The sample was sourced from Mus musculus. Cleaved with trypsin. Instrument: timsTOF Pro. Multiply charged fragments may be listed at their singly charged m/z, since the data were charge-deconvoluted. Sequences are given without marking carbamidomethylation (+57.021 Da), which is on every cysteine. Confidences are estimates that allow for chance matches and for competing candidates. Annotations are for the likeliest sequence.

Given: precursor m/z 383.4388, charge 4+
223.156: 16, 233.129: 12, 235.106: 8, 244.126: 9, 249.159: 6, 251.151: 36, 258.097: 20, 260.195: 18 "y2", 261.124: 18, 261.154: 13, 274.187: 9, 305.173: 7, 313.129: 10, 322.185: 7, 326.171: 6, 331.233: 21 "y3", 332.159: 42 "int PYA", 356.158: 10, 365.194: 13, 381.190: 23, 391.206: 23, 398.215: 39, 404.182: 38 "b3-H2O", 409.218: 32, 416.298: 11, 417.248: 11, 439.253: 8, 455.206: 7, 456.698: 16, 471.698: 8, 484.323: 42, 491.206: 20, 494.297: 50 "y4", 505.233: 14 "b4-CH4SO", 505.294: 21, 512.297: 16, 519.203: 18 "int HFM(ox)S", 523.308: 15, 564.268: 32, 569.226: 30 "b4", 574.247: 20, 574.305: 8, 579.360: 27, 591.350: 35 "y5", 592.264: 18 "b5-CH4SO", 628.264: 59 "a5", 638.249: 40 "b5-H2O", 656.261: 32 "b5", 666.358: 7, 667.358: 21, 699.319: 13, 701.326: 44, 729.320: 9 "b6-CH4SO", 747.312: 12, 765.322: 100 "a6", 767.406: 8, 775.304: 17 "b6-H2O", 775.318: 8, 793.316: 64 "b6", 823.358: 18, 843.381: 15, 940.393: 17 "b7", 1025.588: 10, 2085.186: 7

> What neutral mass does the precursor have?
Result 1529.726 Da; calc: (m/z − 1.00728) × 4.

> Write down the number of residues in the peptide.
The peptide is 12 residues long.

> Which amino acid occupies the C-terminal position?
Residue: lysine (K).

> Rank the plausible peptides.
- HHFM(ox)SHFPYALK (99%)

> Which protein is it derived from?
Testis-expressed protein 10 (Tex10, Q3URQ0), residues 392 to 403.